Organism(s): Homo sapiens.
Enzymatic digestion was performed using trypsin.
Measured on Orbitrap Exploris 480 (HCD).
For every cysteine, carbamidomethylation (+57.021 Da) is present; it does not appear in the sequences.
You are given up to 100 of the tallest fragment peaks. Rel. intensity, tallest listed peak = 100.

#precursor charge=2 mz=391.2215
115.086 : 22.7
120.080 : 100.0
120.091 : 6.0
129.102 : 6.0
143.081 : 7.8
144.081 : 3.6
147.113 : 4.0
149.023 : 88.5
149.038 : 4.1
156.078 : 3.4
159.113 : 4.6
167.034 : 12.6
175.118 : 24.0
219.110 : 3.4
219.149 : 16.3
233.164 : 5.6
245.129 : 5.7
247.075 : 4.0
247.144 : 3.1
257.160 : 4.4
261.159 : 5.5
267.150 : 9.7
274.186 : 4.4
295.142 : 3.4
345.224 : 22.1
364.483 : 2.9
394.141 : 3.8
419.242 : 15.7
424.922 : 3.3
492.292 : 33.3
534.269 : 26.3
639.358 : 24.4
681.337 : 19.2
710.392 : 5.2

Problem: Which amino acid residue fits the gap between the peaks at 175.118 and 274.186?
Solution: They sit 99.068 apart, and that matches valine (V) (residue mass 99.068).

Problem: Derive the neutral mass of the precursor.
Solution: Subtract 1.00728 from the m/z and multiply the result by 2: 780.428 Da.

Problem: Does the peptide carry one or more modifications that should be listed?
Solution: None to report.

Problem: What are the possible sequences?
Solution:
- AAFFAVR (99%)

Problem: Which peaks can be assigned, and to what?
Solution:
y1 175.118
y2 274.186
y3 345.224
y4 492.292
y5 639.358
y6 710.392
b2 143.081
y2-NH3 257.160
a2 115.086
internal-AF 219.110
internal-FF-CO 267.150
internal-FF 295.142
imm F 120.080

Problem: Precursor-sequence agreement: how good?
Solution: The expected m/z is 391.2214, making the error +0.2 ppm.

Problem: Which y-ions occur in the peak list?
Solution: y1, y2, y3, y4, y5 and y6.

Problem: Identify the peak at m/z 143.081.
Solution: The peak at m/z 143.081 belongs to b2, i.e. the first 2 residues (AA), charge 1+.